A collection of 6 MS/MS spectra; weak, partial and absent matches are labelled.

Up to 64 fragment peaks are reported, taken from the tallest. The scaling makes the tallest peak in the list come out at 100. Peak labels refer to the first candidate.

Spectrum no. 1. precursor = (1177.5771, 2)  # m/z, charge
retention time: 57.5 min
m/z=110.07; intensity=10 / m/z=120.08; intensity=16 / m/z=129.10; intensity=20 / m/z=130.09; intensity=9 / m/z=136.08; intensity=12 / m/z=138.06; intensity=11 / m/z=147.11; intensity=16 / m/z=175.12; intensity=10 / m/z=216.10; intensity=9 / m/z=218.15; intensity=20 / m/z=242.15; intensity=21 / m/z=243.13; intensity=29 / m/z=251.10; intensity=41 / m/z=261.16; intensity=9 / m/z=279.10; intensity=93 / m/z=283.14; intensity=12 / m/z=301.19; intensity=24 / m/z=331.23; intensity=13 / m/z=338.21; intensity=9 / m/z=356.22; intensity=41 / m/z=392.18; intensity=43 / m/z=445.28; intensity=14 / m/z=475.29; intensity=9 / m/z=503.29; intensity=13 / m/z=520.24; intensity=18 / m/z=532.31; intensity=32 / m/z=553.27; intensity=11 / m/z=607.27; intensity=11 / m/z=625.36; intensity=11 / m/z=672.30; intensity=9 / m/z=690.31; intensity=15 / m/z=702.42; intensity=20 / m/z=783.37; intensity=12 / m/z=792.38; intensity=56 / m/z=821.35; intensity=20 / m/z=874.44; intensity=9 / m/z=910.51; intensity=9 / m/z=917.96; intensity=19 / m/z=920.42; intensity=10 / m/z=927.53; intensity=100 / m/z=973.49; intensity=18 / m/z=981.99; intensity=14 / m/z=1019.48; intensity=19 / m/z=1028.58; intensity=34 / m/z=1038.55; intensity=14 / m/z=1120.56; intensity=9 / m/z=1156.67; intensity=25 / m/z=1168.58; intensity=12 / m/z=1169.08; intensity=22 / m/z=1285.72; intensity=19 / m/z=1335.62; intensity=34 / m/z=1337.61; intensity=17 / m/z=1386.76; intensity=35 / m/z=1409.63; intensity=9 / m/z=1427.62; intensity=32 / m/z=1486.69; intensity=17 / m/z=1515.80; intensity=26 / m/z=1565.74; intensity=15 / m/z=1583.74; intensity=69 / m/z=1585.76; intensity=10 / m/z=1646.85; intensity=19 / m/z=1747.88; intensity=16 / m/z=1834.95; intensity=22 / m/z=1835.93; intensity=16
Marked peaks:
- 927.53: y(9)
- 279.10: b(2)
- 392.18: b(3)
- 251.10: a(2)
- 1386.76: y(13)
- 1028.58: y(10)
- 532.31: y(5)
- 1427.62: b(12)
- 1515.80: y(14)
- 1156.67: y(11)
- 1834.95: y(17)
- 1169.08: prec-NH3(2+)
- 242.15: internal IQ
- 218.15: y(2)
- 702.42: y(7)
- 821.35: b(7)-H2O
- 129.10: y(1)-H2O
- 1646.85: y(15)
- 1285.72: y(12)
- 917.96: y(17)(2+)
- 520.24: b(4)
- 973.49: y(18)-NH3(2+)
- 1747.88: y(16)
- 147.11: y(1)
- 690.31: b(6)-H2O
- 981.99: y(18)(2+)
- 445.28: y(4)
- 1038.55: y(19)(2+)
- 331.23: y(3)
- 1168.58: prec-H2O(2+)
- 136.08: imm. Y
- 283.14: internal PQG
- 607.27: b(5)
- 874.44: y(16)(2+)
- 910.51: y(9)-NH3
- 1409.63: b(12)-H2O
- 130.09: y(1)-NH3
- 216.10: internal QS
Match: DYIQSTMETEKTPQGLSNLAK
Assignment confidence: 99%
Other candidates: none close

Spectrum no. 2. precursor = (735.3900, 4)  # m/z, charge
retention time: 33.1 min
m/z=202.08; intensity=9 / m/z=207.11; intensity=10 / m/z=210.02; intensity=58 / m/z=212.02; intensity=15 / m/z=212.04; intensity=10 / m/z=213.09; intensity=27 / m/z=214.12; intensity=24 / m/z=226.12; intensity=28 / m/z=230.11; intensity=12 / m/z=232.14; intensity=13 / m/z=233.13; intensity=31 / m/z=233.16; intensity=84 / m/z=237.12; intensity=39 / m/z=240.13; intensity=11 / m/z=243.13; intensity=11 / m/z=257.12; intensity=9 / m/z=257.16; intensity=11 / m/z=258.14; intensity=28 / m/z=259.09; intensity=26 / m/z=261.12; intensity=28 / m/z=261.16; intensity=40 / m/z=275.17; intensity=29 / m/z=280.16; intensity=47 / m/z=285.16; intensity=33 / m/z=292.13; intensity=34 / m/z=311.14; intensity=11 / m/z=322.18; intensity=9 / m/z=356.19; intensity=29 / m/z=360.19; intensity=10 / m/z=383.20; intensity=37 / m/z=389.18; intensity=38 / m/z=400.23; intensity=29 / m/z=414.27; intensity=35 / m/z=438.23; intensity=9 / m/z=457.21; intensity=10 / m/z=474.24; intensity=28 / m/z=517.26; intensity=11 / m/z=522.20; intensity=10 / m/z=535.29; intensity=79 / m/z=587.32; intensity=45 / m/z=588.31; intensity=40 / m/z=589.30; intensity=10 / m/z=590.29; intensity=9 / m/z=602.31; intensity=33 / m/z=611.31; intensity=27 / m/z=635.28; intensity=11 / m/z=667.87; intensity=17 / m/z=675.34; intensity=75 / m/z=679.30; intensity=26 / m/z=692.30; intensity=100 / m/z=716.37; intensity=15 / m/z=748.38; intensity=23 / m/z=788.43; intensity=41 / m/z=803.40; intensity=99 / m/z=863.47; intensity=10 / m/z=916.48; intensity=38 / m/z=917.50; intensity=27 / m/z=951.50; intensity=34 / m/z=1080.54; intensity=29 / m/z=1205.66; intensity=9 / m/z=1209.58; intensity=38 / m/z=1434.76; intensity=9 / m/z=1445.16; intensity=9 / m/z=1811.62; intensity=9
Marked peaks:
- 803.40: y(7)
- 587.32: y(5)
- 916.48: y(8)
- 602.31: b(11)-H2O(2+)
- 285.16: b(3)
- 356.19: b(4)
- 474.24: y(4)
- 611.31: b(11)(2+)
- 716.37: y(6)
- 232.14: y(2)
- 257.16: a(3)
- 457.21: y(4)-NH3
- 360.19: y(3)
- 863.47: b(8)
- 257.12: internal ANA
Match: VANALKEHQETIVPVTYQLSELNQGR with an M+1 precursor
Assignment confidence: 90%
Other candidates: none close

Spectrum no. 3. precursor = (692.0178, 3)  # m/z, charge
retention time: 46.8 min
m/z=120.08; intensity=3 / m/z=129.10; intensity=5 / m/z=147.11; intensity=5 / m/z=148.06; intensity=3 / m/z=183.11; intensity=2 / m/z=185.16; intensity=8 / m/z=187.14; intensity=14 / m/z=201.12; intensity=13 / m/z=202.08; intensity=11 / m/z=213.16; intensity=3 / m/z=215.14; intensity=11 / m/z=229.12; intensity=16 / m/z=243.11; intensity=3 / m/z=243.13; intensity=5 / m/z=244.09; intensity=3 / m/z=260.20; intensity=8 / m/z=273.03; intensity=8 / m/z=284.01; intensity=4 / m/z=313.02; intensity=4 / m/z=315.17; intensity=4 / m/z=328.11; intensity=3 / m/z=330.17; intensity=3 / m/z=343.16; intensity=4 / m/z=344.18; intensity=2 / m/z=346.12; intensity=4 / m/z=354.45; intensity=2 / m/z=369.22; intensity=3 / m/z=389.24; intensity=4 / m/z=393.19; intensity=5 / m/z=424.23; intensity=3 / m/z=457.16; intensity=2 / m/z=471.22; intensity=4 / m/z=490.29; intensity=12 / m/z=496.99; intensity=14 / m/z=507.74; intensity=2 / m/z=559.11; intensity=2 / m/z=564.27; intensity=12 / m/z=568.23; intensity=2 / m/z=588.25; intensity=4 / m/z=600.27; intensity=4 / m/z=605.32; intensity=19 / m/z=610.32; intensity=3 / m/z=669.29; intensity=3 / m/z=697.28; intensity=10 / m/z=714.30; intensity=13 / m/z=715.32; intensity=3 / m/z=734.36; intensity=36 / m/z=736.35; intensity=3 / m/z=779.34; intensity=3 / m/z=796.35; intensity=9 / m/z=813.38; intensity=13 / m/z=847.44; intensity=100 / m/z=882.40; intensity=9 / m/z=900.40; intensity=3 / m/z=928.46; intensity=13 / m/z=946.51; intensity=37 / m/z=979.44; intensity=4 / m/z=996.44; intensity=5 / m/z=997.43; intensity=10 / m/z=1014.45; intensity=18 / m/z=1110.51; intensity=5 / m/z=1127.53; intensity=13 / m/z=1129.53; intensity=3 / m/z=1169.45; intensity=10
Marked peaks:
- 847.44: y(7)
- 946.51: y(8)
- 734.36: y(6)
- 605.32: y(5)
- 1014.45: b(9)
- 229.12: b(2)
- 1127.53: b(10)
- 714.30: b(6)
- 201.12: a(2)
- 813.38: b(7)
- 490.29: y(4)
- 202.08: internal SN
- 215.14: internal IE-CO
- 997.43: b(9)-NH3
- 697.28: b(6)-NH3
- 882.40: b(8)-H2O
- 796.35: b(7)-NH3
- 185.16: internal LV-CO
- 260.20: y(2)
- 147.11: y(1)
- 129.10: y(1)-H2O
- 243.13: internal IE
- 996.44: b(9)-H2O
- 1110.51: b(10)-NH3
- 346.12: internal EDT
- 600.27: b(5)
- 471.22: b(4)
- 389.24: y(3)
- 315.17: a(3)
- 343.16: b(3)
- 213.16: internal LV
- 900.40: b(8)
- 244.09: internal EN
- 328.11: internal EDT-H2O
- 243.11: internal NQ
- 424.23: y(7)(2+)
- 344.18: internal TEL
Match: VENQENVSNLVIEDTELK with an M+1 precursor
Assignment confidence: 90%
Other candidates: none close

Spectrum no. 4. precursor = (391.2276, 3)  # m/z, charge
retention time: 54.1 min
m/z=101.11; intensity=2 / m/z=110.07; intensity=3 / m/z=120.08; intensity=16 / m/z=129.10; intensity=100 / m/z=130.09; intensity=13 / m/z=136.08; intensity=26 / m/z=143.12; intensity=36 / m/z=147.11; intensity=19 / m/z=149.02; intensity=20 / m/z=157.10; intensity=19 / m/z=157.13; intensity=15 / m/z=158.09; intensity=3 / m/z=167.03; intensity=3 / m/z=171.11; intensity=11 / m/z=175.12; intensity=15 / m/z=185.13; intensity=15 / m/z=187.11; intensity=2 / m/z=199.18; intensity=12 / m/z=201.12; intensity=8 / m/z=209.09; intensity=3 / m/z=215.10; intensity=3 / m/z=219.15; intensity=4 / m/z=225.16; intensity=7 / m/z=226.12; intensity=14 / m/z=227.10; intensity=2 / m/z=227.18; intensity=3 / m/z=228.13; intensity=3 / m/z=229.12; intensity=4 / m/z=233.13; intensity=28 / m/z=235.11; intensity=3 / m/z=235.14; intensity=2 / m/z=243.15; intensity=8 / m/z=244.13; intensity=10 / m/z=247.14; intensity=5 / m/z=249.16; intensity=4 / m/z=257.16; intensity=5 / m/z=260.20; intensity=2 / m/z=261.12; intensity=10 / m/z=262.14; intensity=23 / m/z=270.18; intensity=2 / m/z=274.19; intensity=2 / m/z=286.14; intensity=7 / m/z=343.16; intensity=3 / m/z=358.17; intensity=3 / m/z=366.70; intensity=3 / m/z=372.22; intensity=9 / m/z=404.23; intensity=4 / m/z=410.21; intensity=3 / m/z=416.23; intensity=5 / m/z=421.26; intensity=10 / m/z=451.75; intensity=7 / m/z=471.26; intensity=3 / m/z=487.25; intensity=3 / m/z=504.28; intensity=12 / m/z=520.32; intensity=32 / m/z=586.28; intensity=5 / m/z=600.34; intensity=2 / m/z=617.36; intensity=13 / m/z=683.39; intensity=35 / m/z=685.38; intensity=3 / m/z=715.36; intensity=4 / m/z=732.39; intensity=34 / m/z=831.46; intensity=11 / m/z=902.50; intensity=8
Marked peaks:
- 129.10: a(1)
- 143.12: internal AV-CO
- 732.39: y(6)
- 262.14: y(2)
- 157.10: b(1)
- 147.11: y(1)
- 185.13: internal IA
- 157.13: internal IA-CO
- 617.36: y(5)
- 130.09: y(1)-NH3
- 504.28: y(4)
- 171.11: internal AV
- 831.46: y(7)
- 244.13: y(2)-H2O
- 372.22: y(3)-H2O
- 243.15: internal NK
- 201.12: internal DI-CO
- 902.50: y(8)
- 451.75: y(8)(2+)
- 286.14: internal AVD
- 416.23: y(7)(2+)
- 715.36: y(6)-NH3
- 229.12: internal DI
- 487.25: y(4)-NH3
- 366.70: y(6)(2+)
- 358.17: internal NKD
- 215.10: internal VD
- 228.13: internal IN
- 471.26: internal DINK
- 343.16: internal DIN
- 187.11: y(3)-NH3(2+)
- 101.11: imm. K
- 600.34: y(5)-NH3
- 270.18: b(2)
Match: (carb)-IIAVDINKDK
Assignment confidence: 99%
Other candidates: none close

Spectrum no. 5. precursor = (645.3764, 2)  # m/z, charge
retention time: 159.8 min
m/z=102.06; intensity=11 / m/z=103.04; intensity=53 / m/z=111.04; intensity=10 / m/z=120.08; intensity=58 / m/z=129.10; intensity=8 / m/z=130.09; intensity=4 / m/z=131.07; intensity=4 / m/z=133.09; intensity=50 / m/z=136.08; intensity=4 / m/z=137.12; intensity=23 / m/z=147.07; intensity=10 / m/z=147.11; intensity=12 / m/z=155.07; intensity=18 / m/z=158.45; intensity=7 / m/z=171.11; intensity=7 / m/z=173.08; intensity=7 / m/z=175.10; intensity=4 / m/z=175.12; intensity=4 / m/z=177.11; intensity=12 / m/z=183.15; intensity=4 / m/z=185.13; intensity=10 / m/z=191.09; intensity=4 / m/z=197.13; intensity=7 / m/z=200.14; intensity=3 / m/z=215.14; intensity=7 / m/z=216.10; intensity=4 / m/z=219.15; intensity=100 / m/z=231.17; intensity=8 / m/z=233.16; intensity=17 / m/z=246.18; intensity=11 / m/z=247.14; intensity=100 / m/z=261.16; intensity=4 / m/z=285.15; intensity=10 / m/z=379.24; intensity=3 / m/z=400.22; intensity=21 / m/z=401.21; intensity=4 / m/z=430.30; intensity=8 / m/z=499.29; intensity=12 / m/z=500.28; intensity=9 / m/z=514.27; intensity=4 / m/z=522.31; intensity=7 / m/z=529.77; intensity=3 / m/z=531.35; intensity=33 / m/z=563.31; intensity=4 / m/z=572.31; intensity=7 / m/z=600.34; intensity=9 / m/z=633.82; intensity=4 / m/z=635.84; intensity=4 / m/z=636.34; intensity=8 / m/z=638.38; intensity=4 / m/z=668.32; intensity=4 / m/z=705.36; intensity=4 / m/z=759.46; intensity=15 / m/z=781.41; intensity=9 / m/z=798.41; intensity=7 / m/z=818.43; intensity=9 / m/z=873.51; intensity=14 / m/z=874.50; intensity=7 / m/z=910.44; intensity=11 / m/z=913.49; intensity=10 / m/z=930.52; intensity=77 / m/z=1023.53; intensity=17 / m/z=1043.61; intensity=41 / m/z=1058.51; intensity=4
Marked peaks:
- 219.15: a(2)
- 247.14: b(2)
- 930.52: y(9)
- 120.08: imm. F
- 1043.61: y(10)
- 531.35: y(5)
- 233.16: internal FI-CO
- 759.46: y(7)
- 873.51: y(8)
- 147.11: y(1)
- 246.18: y(2)
- 285.15: internal IGN
- 185.13: internal AL
- 430.30: y(4)
- 129.10: y(1)-H2O
- 522.31: y(10)(2+)
- 171.11: internal IG
- 514.27: b(5)-NH3
- 130.09: y(1)-NH3
- 261.16: internal FI
Match: VFIGNLN(deam)TALVK
Assignment confidence: 75%
Other candidates: VFIGNLN(deam)TAIVK - 20%

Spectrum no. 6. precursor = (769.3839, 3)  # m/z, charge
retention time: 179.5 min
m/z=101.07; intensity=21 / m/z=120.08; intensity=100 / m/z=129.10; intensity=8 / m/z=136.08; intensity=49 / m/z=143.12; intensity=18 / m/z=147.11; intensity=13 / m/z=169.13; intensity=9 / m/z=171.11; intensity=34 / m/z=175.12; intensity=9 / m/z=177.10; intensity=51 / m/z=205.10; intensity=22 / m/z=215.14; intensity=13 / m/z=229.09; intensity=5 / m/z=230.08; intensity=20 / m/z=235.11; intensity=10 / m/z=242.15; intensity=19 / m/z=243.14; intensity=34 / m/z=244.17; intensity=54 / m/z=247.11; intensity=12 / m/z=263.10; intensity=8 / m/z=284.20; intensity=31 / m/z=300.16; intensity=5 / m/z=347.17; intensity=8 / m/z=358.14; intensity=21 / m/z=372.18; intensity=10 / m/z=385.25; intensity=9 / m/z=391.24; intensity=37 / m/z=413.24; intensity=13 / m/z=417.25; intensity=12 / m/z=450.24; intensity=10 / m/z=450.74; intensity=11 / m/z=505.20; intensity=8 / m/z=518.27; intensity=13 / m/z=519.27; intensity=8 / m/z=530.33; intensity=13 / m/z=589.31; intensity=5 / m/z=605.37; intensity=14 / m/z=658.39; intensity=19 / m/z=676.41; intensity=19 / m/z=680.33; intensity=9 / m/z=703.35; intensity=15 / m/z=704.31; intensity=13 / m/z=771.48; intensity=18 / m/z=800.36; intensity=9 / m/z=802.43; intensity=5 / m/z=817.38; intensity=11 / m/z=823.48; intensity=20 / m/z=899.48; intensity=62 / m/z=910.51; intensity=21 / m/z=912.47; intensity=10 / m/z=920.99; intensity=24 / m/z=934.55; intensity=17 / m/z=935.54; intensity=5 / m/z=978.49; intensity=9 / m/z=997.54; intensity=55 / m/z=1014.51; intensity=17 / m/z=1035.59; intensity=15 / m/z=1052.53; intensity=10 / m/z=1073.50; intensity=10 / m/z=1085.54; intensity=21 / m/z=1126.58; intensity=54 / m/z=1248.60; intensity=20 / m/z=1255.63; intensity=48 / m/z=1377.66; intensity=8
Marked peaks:
- 120.08: imm. F
- 899.48: y(8)
- 136.08: imm. Y
- 358.14: b(3)
- 101.07: imm. Q
- 1085.54: y(10)
- 230.08: b(2)
- 1248.60: y(11)
- 1014.51: y(9)
- 703.35: y(6)
- 518.27: y(4)
- 147.11: y(1)
- 704.31: b(6)
- 450.74: y(8)(2+) 13C
- 817.38: b(7)
- 912.47: b(8)-H2O
- 450.24: y(8)(2+)
- 680.33: y(12)-NH3(2+)
- 800.36: b(7)-NH3
- 347.17: internal FQA
- 129.10: y(1)-H2O
- 519.27: internal PVNAH
- 505.20: b(4)
- 589.31: y(5)
- 802.43: y(7)
Match: NN(deam)QFQALLQYADPVNAHYAK
Assignment confidence: 50%
Other candidates: N(deam)NQFQALLQYADPVNAHYAK - 40%; NNQ(deam)FQALLQYADPVNAHYAK - 5%

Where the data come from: Species: Homo sapiens. Digestion of the proteins employed trypsin. Which fragmentation method? HCD.